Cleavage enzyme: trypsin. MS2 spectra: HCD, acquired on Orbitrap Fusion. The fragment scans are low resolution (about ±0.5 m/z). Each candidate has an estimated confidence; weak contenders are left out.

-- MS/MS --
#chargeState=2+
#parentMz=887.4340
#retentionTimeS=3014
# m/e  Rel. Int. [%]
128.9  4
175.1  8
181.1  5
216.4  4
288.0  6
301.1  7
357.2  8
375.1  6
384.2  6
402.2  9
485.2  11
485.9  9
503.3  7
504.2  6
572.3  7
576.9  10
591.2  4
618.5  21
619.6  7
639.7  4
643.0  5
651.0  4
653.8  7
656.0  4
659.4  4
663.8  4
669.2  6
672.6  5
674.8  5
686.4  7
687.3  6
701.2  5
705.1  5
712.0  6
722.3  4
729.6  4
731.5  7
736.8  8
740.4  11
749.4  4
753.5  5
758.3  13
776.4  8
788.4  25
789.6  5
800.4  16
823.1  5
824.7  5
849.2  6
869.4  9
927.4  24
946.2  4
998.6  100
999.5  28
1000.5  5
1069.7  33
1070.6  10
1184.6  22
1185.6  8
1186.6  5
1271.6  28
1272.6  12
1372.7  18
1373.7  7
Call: GGADTTSDAPIGINESLR
Confidence: confident, 99%
Competing matches: none
Modifications: none
Formula: C72H120N22O30
Calculated mass: 1772.8541 Da
Mass error: -0.4 ppm
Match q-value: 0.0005
Measured neutral mass: 1772.853 Da
Residues whose order the peaks leave open: G1-D4, P10-I11, N14-E15, S16-L17
Annotated peaks: 175.1: y1, 301.1: b4, 357.2: y3-18, 375.1: y3, 384.2: b5-18, 402.2: b5, 485.2: b6-18, 503.3: b6, 572.3: b7-18, 618.5: y5, 619.6: y5 isotope, 731.5: y6, 758.3: b9-18, 776.4: b9, 788.4: y7, 789.6: y7 isotope, 998.6: y9, 999.5: y9 isotope, 1069.7: y10, 1070.6: y10 isotope, 1184.6: y11, 1185.6: y11 isotope, 1271.6: y12, 1272.6: y12 isotope, 1372.7: y13, 1373.7: y13 isotope